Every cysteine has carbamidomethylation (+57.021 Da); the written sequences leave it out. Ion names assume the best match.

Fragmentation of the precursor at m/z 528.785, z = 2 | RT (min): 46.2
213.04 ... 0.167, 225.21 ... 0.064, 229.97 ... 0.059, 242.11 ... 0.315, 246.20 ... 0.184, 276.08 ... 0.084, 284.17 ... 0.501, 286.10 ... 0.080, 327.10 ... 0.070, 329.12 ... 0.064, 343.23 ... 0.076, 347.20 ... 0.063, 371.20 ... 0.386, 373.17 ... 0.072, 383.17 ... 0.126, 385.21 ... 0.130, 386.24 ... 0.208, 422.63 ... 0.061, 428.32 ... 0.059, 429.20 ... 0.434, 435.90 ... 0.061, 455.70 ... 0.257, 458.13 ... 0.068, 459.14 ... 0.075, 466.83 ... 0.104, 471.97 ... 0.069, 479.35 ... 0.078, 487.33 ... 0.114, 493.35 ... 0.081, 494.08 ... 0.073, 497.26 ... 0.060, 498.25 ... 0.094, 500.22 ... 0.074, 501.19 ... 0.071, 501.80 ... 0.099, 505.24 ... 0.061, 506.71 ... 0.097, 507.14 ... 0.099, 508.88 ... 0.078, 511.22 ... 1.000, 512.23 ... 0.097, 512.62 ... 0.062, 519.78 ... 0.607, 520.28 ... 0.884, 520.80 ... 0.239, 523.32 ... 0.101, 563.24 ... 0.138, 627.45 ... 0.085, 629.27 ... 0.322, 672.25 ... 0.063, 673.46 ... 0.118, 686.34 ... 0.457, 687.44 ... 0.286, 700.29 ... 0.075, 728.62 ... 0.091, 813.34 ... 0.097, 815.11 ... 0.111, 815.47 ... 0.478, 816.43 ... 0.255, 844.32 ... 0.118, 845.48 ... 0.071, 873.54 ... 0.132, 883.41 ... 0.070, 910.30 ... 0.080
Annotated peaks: [(519.78, "precursor-H2O^2"), (284.17, "b3"), (686.34, "y6"), (371.20, "b4"), (385.21, "y3"), (498.25, "y4"), (343.23, "a4"), (672.25, "b7"), (435.90, "y8^2")]
Peptide: DAPSTSLPLR, probability 60%

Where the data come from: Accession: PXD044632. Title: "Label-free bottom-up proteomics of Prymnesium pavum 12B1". Organism of origin: Prymnesium parvum. Sample conditions: strain: 12B1; material: lyophilized cell pellet; extract: tryptic peptides (urea/SDS lysate). Protease for the digest: trypsin. These are CID spectra acquired on Orbitrap Fusion. Low-resolution MS/MS; allow 0.5 m/z on fragment masses.